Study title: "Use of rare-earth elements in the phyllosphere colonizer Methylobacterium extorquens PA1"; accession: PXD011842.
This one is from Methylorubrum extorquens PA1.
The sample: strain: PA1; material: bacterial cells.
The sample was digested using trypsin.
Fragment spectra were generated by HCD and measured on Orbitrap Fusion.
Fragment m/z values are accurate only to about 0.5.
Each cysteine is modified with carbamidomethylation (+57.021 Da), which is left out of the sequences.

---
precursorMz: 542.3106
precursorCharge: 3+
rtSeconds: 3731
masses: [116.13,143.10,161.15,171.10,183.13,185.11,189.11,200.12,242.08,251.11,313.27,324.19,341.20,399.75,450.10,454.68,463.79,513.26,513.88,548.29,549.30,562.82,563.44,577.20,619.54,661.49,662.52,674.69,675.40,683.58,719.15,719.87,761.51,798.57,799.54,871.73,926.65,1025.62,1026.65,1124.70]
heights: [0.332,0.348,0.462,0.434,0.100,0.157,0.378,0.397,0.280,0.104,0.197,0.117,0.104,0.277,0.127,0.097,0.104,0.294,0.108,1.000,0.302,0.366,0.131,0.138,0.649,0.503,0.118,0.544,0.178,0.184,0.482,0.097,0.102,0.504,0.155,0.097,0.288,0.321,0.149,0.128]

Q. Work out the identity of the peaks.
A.
548.29	y4
661.49	y5
798.57	y6
399.75	y6++
926.65	y7
463.79	y7++
1025.62	y8
513.26	y8++
1124.70	y9
562.82	y9++
619.54	y10++
683.58	y11++
719.15	y12++
189.11	b2
171.10	b2-H2O
242.08	b3-H2O
341.20	b7-H2O++
161.15	a2
549.30	y4 M+1
662.52	y5 M+1
799.54	y6 M+1
1026.65	y8 M+1

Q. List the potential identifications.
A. STAQLVVQHLPYLR, probability 0.99

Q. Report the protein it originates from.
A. Regulatory protein PhyR (phyR, A0A1S1P885), residues 2 to 15.